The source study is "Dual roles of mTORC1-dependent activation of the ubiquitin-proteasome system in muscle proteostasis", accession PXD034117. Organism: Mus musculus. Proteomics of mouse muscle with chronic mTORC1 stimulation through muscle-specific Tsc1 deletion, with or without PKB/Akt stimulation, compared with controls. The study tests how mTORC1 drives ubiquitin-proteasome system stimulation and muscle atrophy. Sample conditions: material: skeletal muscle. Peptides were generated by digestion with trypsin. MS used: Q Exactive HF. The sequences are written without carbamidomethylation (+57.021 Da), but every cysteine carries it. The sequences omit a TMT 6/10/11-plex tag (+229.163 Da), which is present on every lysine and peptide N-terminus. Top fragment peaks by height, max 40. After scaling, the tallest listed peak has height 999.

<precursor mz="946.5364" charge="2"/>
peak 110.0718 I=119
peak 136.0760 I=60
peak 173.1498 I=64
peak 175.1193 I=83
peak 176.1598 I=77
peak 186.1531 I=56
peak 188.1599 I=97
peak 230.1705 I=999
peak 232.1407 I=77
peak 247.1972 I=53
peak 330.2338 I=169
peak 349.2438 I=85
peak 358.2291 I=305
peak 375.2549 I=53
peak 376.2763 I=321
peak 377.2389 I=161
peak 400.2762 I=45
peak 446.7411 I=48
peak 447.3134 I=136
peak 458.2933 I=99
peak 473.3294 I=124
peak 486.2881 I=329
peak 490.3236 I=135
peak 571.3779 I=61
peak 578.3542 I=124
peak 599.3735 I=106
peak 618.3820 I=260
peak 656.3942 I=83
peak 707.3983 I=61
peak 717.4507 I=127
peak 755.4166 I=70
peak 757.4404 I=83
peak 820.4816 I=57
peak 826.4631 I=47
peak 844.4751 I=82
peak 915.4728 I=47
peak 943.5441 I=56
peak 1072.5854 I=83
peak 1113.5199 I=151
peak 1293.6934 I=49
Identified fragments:
- y1, 376.2763
- y2, 447.3134
- y3, 578.3542
- y4, 707.3983
- y5, 820.4816
- y10, 1293.6934
- b1, 358.2291
- b2, 486.2881
- b3, 599.3735
- b4, 656.3942
- b5, 757.4404
- b6, 844.4751
- b7, 943.5441
- b8, 1072.5854
- b6-H2O, 826.4631
- a1, 330.2338
- a2, 458.2933
- a3, 571.3779
- cleaved tag, 230.1705
What it could be:
1) QQLGTSVELEMAK	confident, 99%
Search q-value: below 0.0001; Source protein: Tropomodulin-3 (Tmod3, Q9JHJ0); Residues: 295-307; Measured neutral mass: 1891.058 Da